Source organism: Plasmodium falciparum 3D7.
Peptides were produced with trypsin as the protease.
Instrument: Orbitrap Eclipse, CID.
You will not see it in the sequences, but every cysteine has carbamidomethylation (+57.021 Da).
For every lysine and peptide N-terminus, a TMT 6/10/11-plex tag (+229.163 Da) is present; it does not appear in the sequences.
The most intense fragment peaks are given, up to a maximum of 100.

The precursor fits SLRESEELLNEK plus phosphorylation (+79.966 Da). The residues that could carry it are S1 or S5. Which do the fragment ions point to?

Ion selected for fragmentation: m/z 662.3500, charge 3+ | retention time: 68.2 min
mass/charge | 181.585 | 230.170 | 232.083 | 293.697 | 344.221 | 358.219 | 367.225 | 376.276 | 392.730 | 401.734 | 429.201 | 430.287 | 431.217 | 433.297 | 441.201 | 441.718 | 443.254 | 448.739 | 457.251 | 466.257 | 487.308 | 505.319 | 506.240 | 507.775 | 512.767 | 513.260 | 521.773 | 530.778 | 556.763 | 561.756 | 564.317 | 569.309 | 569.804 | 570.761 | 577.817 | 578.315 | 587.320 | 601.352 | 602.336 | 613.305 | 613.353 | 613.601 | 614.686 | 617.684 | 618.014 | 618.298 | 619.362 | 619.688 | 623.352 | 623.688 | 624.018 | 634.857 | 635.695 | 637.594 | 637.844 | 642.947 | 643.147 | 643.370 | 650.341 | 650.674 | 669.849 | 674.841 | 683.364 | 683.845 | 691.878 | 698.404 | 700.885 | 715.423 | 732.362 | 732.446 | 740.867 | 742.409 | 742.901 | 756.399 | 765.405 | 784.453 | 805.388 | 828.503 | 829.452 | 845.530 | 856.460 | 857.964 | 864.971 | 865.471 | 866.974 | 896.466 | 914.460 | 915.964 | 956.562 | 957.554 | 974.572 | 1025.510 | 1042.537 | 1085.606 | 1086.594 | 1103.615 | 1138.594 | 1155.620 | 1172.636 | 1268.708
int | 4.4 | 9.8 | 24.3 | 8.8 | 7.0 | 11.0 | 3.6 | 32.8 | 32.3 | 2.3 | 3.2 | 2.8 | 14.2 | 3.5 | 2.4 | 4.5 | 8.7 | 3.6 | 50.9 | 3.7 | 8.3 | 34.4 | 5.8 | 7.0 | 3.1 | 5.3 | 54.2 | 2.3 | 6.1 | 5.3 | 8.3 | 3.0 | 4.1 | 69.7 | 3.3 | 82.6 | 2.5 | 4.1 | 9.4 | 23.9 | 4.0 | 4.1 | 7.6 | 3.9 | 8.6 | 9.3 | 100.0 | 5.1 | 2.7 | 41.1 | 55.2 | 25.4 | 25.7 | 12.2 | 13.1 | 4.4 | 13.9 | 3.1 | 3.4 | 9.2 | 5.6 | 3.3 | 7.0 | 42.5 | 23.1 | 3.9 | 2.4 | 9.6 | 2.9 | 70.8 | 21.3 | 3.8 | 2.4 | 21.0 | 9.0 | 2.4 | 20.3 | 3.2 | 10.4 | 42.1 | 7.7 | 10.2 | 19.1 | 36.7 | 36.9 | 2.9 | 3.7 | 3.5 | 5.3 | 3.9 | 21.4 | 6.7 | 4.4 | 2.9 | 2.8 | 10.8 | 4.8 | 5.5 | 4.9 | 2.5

Placement on S5 fits b3^2 at 293.697 and b2 at 430.287; placement on S1 does not. So it is S5: SLRES(+79.97)EELLNEK.

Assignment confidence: 0.99
Fragment annotation: 230.17 cleaved tag | 293.70 b3^2 | 358.22 b4^2 | 376.28 y1 | 392.73 b5-98^2 | 430.29 b2 | 441.72 b5^2 | 457.25 b6-98^2 | 487.31 y2-18 | 505.32 y2 | 506.24 b6^2 | 521.77 b7-98^2 | 561.76 b7-18^2 | 570.76 b7^2 | 578.32 b8-98^2 | 601.35 y3-18 | 602.34 y3-17 | 618.30 b8-18^2 | 619.36 y3 | 634.86 b9-98^2 | 674.84 b9-18^2 | 683.85 b9^2 | 691.88 b10-98^2 | 698.40 b4-17 | 732.45 y4 | 740.87 b10^2 | 756.40 b11-98^2 | 784.45 b5-98 | 805.39 b11^2 | 828.50 y5-17 | 845.53 y5 | 956.56 y6-18 | 957.55 y6-17 | 974.57 y6 | 1042.54 b7-98 | 1085.61 y7-18 | 1086.59 y7-17 | 1103.62 y7 | 1155.62 b8-98 | 1172.64 y8-98 | 1268.71 b9-98